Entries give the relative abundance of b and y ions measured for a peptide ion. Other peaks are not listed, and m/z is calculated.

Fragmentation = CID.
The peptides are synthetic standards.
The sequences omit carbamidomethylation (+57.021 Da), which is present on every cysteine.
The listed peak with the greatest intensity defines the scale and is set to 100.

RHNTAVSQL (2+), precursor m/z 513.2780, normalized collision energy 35
255.133 / 4 (b4++)
260.160 / 9 (y2)
290.651 / 3 (b5++)
294.167 / 13 (b2)
340.185 / 21 (b6++)
347.193 / 36 (y3)
383.701 / 15 (b7++)
408.210 / 10 (b3)
435.227 / 22 (y8++)
446.261 / 13 (y4)
447.731 / 75 (b8++)
580.295 / 24 (b5)
618.346 / 3 (y6)
679.363 / 100 (b6)
732.389 / 7 (y7)
766.395 / 25 (b7)
894.454 / 3 (b8)

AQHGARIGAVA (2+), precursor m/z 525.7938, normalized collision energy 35
189.123 / 1 (y2)
200.103 / 3 (b2)
337.162 / 8 (b3)
367.706 / 2 (b7++)
394.183 / 1 (b4)
396.217 / 3 (b8++)
426.246 / 100 (y9++)
431.736 / 24 (b9++)
465.220 / 2 (b5)
481.270 / 45 (b10++)
490.275 / 2 (y10++)
586.367 / 3 (y6)
621.322 / 3 (b6)
657.404 / 4 (y7)
714.426 / 24 (y8)
734.406 / 2 (b7)
791.427 / 1 (b8)
851.485 / 17 (y9)
862.464 / 6 (b9)

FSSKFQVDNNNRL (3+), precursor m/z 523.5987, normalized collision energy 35
235.108 / 28 (b2)
288.203 / 3 (y2)
299.155 / 2 (b5++)
315.670 / 8 (y5++)
363.184 / 11 (b6++)
373.183 / 15 (y6++)
402.246 / 15 (y3)
412.719 / 16 (b7++)
422.717 / 11 (y7++)
450.235 / 3 (b4)
470.232 / 39 (b8++)
486.746 / 3 (y8++)
516.289 / 16 (y4)
560.281 / 5 (y9++)
584.275 / 8 (b10++)
597.303 / 2 (b5)
624.328 / 8 (y10++)
630.332 / 41 (y5)
641.297 / 3 (b11++)
667.844 / 97 (y11++)
711.360 / 100 (y12++)
719.347 / 7 (b12++)
725.362 / 20 (b6)
745.359 / 43 (y6)
824.430 / 11 (b7)
844.427 / 8 (y7)
939.457 / 5 (b8)

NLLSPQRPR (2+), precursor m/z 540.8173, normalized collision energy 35
175.119 / 15 (y1)
228.134 / 65 (b2)
272.172 / 63 (y2)
327.196 / 44 (y5++)
341.218 / 74 (b3)
370.712 / 52 (y6++)
427.254 / 89 (y7++)
428.250 / 37 (b4)
453.761 / 7 (b8++)
483.796 / 48 (y8++)
556.331 / 7 (y4)
653.384 / 94 (y5)
740.416 / 100 (y6)
809.463 / 56 (b7)
853.500 / 57 (y7)
906.516 / 17 (b8)

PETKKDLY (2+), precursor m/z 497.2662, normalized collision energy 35
182.081 / 25 (y1)
227.103 / 39 (b2)
228.626 / 4 (b4++)
269.647 / 1 (y4++)
292.674 / 6 (b5++)
295.165 / 17 (y2)
328.150 / 8 (b3)
350.187 / 10 (b6++)
384.219 / 10 (y6++)
406.729 / 100 (b7++)
410.192 / 7 (y3)
448.740 / 14 (y7++)
456.245 / 17 (b4)
538.287 / 15 (y4)
584.340 / 9 (b5)
666.382 / 12 (y5)
699.367 / 17 (b6)
767.430 / 85 (y6)
812.451 / 23 (b7)
896.472 / 12 (y7)

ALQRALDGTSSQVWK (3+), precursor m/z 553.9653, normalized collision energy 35
185.128 / 19 (b2)
313.187 / 52 (b3)
327.208 / 38 (b6++)
333.192 / 48 (y2)
367.695 / 29 (y6++)
384.722 / 33 (b7++)
413.233 / 14 (b8++)
418.219 / 14 (y7++)
432.261 / 19 (y3)
446.730 / 24 (y8++)
463.756 / 81 (b9++)
469.288 / 14 (b4)
504.243 / 10 (y9++)
507.272 / 38 (b10++)
540.325 / 19 (b5)
560.319 / 10 (y4)
614.818 / 24 (b12++)
647.351 / 52 (y5)
653.409 / 24 (b6)
664.352 / 86 (b13++)
674.354 / 14 (y12++)
734.383 / 90 (y6)
738.384 / 100 (y13++)
757.392 / 90 (b14++)
768.436 / 33 (b7)
825.458 / 10 (b8)
835.431 / 10 (y7)
892.452 / 14 (y8)
926.505 / 10 (b9)
1007.479 / 19 (y9)

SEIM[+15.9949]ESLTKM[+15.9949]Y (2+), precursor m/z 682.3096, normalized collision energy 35
217.082 / 8 (b2)
329.117 / 58 (y2)
330.166 / 14 (b3)
457.212 / 47 (y3)
477.201 / 12 (b4)
517.730 / 5 (y8++)
518.255 / 14 (b9++)
558.259 / 47 (y4)
574.272 / 75 (y9++)
591.773 / 94 (b10++)
606.244 / 14 (b5)
638.794 / 5 (y10++)
671.343 / 14 (y5)
693.276 / 6 (b6)
758.375 / 27 (y6)
806.360 / 23 (b7)
887.418 / 23 (y7)
907.408 / 42 (b8)
1034.453 / 25 (y8)
1035.503 / 100 (b9)
1147.537 / 9 (y9)
1182.538 / 12 (b10)

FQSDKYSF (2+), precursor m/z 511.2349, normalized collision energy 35
166.086 / 16 (y1)
253.118 / 7 (y2)
276.134 / 45 (b2)
363.166 / 3 (b3)
416.182 / 2 (y3)
428.695 / 24 (b7++)
437.701 / 6 (y7++)
478.193 / 2 (b4)
544.277 / 2 (y4)
606.288 / 3 (b5)
659.304 / 6 (y5)
746.336 / 100 (y6)
769.352 / 9 (b6)
856.384 / 36 (b7)
874.394 / 3 (y7)

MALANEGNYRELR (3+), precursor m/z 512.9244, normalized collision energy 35
175.119 / 5 (y1)
203.085 / 10 (b2)
288.203 / 3 (y2)
316.169 / 7 (b3)
387.206 / 3 (b4)
454.241 / 7 (y7++)
501.249 / 5 (b5)
575.784 / 23 (y9++)
611.302 / 42 (y10++)
625.285 / 2 (b11++)
667.844 / 100 (y11++)
703.363 / 42 (y12++)

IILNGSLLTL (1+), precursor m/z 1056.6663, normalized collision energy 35
454.302 / 9 (b4)
511.324 / 5 (b5)
598.356 / 36 (b6)
603.371 / 5 (y6)
711.440 / 98 (b7)
717.414 / 16 (y7)
824.524 / 100 (b8)
830.498 / 48 (y8)
925.572 / 80 (b9)
943.582 / 9 (y9)

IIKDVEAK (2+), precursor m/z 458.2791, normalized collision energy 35
147.113 / 3 (y1)
218.150 / 12 (y2)
227.175 / 14 (b2)
345.195 / 23 (y6++)
347.193 / 2 (y3)
355.270 / 1 (b3)
401.737 / 15 (y7++)
446.261 / 11 (y4)
470.297 / 6 (b4)
561.288 / 26 (y5)
569.366 / 2 (b5)
689.383 / 100 (y6)
698.408 / 15 (b6)
769.445 / 6 (b7)
802.467 / 8 (y7)

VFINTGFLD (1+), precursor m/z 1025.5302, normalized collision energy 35
474.271 / 4 (b4)
552.266 / 26 (y5)
575.319 / 9 (b5)
632.340 / 13 (b6)
666.309 / 34 (y6)
779.393 / 94 (y7)
892.493 / 100 (b8)